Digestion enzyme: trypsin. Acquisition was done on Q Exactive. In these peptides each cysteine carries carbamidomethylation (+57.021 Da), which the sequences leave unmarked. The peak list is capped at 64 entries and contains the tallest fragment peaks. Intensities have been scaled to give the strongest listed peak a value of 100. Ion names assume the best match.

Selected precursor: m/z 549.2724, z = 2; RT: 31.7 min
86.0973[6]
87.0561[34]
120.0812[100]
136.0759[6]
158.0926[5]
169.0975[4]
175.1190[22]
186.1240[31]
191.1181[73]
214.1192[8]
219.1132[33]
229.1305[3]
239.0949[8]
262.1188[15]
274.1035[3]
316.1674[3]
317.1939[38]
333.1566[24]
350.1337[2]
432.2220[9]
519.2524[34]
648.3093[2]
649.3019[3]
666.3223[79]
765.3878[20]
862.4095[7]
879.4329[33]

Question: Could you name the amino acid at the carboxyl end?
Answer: It is arginine (R).

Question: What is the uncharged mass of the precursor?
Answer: 1096.530 Da, found by subtracting 1.00728 from the m/z and multiplying the difference by 2.

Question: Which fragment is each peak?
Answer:
y1 +R 175.1190
y3 +AA 317.1939
y5 +SD 519.2524
y7 +VF 765.3878
y8 +N 879.4329
b2 +AF 219.1132
b3 +N 333.1566
b4 +V 432.2220
b6 +FS 666.3223
y1-NH3 158.0926
y2-NH3 229.1305
y8-NH3 862.4095
b6-H2O 648.3093
b6-NH3 649.3019
a2 191.1181
int(NV-CO) 186.1240
int(NV) 214.1192
int(FN) 262.1188
int(SDA) 274.1035
int(FSD) 350.1337
imm. N 87.0561
imm. F 120.0812

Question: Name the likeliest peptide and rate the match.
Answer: AFNVFSDAAR (very high)

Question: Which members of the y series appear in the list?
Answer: y1, y3, y5, y7 and y8.

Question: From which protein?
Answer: Leishmanolysin (LMXM_10_0470, E9AN57), residues 479 to 488; the same sequence is also encoded elsewhere (other genes: 1).